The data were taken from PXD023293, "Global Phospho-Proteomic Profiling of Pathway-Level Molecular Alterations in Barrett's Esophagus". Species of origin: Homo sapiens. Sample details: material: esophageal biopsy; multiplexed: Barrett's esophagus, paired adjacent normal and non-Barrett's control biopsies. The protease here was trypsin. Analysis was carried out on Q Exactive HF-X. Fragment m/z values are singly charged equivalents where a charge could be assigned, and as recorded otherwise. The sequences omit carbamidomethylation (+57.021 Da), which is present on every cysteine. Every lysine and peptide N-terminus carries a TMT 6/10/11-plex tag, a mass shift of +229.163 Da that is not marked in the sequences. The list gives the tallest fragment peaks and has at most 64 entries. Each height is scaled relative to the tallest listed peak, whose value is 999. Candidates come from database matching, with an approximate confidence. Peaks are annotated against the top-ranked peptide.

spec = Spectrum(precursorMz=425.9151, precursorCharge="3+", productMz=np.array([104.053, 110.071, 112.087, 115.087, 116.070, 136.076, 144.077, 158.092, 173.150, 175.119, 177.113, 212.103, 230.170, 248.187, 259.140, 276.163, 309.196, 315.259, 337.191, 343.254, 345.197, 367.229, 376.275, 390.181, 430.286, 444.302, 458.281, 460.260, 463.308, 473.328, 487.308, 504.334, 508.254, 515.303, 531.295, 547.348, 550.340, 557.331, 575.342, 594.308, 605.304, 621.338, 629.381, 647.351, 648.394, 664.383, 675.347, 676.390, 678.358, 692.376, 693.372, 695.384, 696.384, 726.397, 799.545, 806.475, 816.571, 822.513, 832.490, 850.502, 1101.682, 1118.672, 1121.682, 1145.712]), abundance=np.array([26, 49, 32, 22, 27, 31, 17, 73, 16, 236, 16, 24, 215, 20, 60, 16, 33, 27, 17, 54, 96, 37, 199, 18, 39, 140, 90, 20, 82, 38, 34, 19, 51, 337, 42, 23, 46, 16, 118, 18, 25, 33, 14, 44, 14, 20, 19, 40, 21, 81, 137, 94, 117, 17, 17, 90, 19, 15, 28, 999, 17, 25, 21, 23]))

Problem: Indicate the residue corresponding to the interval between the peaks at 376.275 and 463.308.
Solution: Between the peaks lies a gap of 87.033, matching serine (S), for which the residue mass is 87.032.

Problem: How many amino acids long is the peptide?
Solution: 8 residues long.

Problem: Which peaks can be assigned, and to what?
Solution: {"230.170": "tag ion", "345.197": "b1", "376.275": "y1", "430.286": "a2", "458.281": "b2", "463.308": "y2", "487.308": "a3", "515.303": "b3", "550.340": "y3", "647.351": "y4-NH3", "664.383": "y4", "726.397": "b5"}

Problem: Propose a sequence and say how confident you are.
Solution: {"DLGPNSSK": "firm, 99%"}